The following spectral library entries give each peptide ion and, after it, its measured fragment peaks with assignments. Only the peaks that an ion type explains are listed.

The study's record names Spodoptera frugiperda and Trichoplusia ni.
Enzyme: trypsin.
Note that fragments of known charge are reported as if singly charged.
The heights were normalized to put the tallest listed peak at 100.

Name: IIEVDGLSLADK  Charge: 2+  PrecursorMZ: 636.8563
[1159.622, 11] "y11"
[1046.531, 100] "y10"
[1028.535, 18] "y10-H2O"
[917.498, 63] "y9"
[818.425, 39] "y8"
[703.401, 24] "y7"
[533.294, 6] "y5"
[446.265, 5] "y4"
[356.221, 9] "b3"
[333.176, 8] "y3"
[243.134, 8] "int IE"
[227.176, 55] "b2"
[215.139, 9] "int IE-CO"
[201.124, 5] "int LS"
[199.181, 94] "a2"
Certainty: 0.99

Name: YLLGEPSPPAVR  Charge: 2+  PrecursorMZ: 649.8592
[1022.564, 29] "y10"
[909.481, 39] "y9"
[852.460, 6] "y8"
[723.416, 100] "y7"
[706.391, 2] "y7-NH3"
[626.368, 4] "y6"
[539.330, 9] "y5"
[522.304, 3] "y5-NH3"
[300.155, 5] "int LGE"
[277.155, 22] "b2"
[249.160, 27] "a2"
[227.175, 1] "int LL"
[199.181, 2] "int LL-CO"
[187.072, 1] "int GE"
[175.119, 4] "y1"
[171.113, 3] "int LG"
[136.076, 14] "immonium Y"
Certainty: 0.99

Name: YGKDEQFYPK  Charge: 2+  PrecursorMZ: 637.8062
[1111.544, 66] "y9"
[1054.523, 22] "y8"
[1031.453, 30] "b8"
[1013.431, 7] "b8-H2O"
[1003.453, 9] "a8"
[926.426, 60] "y7"
[868.388, 30] "b7"
[851.362, 4] "b7-NH3"
[721.321, 12] "b6"
[703.312, 3] "b6-H2O"
[682.358, 5] "y5"
[629.295, 4] "precursor-NH3(2+)"
[593.259, 4] "b5"
[554.295, 3] "y4"
[520.205, 12] "int DEQF"
[519.249, 3] "y8-NH3(2+)"
[464.214, 5] "b4"
[446.209, 4] "b4-H2O"
[407.229, 13] "y3"
[405.180, 3] "int EQF"
[373.138, 9] "int DEQ"
[349.186, 4] "b3"
[244.166, 100] "y2"
[226.155, 13] "y2-H2O"
[221.094, 3] "b2"
[186.124, 20] "int GK"
[147.113, 12] "y1"
[136.076, 46] "immonium Y"
[129.103, 49] "y1-H2O"
Certainty: 0.99

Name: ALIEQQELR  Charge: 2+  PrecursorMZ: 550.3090
[1028.571, 1] "y8"
[915.487, 68] "y7"
[898.464, 4] "y7-NH3"
[802.403, 100] "y6"
[784.388, 19] "y6-H2O"
[673.361, 52] "y5"
[656.336, 12] "y5-NH3"
[655.350, 14] "y5-H2O"
[545.304, 20] "y4"
[528.278, 4] "y4-NH3"
[527.293, 2] "y4-H2O"
[499.250, 1] "int IEQQ"
[427.253, 1] "b4"
[417.246, 10] "y3"
[399.235, 1] "y3-H2O"
[386.166, 2] "int EQQ"
[371.191, 4] "int IEQ"
[368.155, 4] "int EQQ-H2O"
[298.212, 6] "b3"
[288.202, 25] "y2"
[271.174, 5] "y2-NH3"
[258.107, 6] "int EQ"
[257.124, 3] "int QQ"
[243.133, 13] "int IE"
[240.097, 9] "int EQ-H2O"
[227.175, 12] "int LI"
[215.139, 20] "int IE-CO"
[199.180, 33] "int LI-CO"
[185.128, 51] "b2"
[175.119, 33] "y1"
[158.092, 5] "y1-NH3"
[157.133, 80] "a2"
[112.087, 2] "immonium R-NH3"
Certainty: 0.99

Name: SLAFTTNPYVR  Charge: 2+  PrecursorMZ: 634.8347
[1068.553, 85] "y9"
[997.515, 75] "y8"
[850.442, 100] "y7"
[749.396, 46] "y6"
[648.349, 21] "y5"
[534.302, 28] "y4"
[272.160, 26] "b3"
[249.123, 3] "int FT"
[221.128, 3] "int FT-CO"
[219.114, 9] "int AF"
[201.124, 58] "b2"
[191.118, 12] "int AF-CO"
[175.119, 10] "y1"
[173.129, 72] "a2"
[136.076, 5] "immonium Y"
[120.081, 14] "immonium F"
Certainty: 0.99